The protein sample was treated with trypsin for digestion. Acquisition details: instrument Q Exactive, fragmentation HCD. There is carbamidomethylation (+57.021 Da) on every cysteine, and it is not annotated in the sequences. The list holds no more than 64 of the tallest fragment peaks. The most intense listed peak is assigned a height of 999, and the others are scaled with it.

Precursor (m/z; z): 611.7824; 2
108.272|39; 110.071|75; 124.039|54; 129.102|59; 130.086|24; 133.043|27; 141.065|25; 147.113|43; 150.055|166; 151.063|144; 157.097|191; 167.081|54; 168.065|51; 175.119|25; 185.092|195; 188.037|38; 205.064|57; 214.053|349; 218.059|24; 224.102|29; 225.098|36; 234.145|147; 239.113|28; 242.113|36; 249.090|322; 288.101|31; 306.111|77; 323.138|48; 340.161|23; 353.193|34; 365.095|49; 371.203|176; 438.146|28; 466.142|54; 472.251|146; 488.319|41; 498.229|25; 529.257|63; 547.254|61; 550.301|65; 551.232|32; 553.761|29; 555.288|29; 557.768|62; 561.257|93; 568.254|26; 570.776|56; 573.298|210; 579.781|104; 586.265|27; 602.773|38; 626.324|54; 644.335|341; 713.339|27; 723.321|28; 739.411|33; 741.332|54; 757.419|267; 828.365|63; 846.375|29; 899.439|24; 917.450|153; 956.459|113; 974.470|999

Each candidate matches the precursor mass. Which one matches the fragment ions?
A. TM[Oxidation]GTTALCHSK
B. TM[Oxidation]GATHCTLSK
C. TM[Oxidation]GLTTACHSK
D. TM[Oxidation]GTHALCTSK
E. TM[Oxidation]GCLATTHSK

Choice E (TM[Oxidation]GCLATTHSK).

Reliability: confident
Peak labels: 147.113 [y(1)+] | 234.145 [y(2)+] | 371.203 [y(3)+] | 472.251 [y(4)+] | 573.298 [y(5)+] | 644.335 [y(6)+] | 757.419 [y(7)+] | 917.450 [y(8)+] | 974.470 [y(9)+] | 561.257 [y(10)++] | 249.090 [b(2)+] | 306.111 [b(3)+] | 466.142 [b(4)+] | 129.102 [y(1)-H2O+] | 130.086 [y(1)-NH3+] | 353.193 [y(3)-H2O+] | 555.288 [y(5)-H2O+] | 626.324 [y(6)-H2O+] | 739.411 [y(7)-H2O+] | 899.439 [y(8)-H2O+] | 956.459 [y(9)-H2O+] | 529.257 [y(10)-CH4SO++] | 185.092 [b(2)-CH4SO+] | 242.113 [b(3)-CH4SO+] | 288.101 [b(3)-H2O+] | 586.265 [b(6)-CH4SO+] | 438.146 [a(4)+] | 579.781 [p-CH4SO++] | 602.773 [p-H2O++] | 205.064 [internal M[Oxidation]G] | 218.059 [internal GC] | 225.098 [internal HS] | 239.113 [internal TH] | 340.161 [internal TTH] | 365.095 [internal M[Oxidation]GC] | 110.071 [Imm-H] | 133.043 [Imm-C(cam)]